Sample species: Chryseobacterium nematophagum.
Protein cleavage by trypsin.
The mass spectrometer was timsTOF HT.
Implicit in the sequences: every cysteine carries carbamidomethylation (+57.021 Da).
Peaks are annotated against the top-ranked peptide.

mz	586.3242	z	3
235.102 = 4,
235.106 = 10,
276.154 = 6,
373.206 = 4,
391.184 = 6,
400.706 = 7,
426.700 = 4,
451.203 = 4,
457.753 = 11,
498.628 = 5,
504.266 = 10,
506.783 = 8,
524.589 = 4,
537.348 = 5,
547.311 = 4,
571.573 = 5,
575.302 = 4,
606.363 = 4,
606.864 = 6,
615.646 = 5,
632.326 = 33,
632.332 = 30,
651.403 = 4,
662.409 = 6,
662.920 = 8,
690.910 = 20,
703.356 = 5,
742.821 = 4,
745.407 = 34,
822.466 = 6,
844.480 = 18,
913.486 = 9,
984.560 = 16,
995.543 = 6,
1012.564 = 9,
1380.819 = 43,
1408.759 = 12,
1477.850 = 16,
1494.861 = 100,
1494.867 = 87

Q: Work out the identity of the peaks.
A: y(2) 276.154, y(3) 391.184, y(4) 504.266, y(5) 575.302, y(6) 632.326, y(7) 745.407, y(7)^2 373.206, y(8) 844.480, y(12)^2 662.409, y(13) 1380.819, y(13)^2 690.910, y(14) 1494.861, b(6) 703.356, b(7)^2 400.706, b(8) 913.486, b(9) 1012.564, b(9)^2 506.783, y(14)-NH3 1477.850, b(9)-NH3 995.543, a(2) 235.106, a(9) 984.560

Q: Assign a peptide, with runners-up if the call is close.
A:
- DFNGIRPLVLGAIDEK | very high, 99%

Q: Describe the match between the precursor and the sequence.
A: Taking 586.3246 as the calculated m/z, the error equals -0.7 ppm.

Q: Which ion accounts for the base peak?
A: That peak, m/z 1494.861, is y(14): the last 14 residues (NGIRPLVLGAIDEK), charge 1+.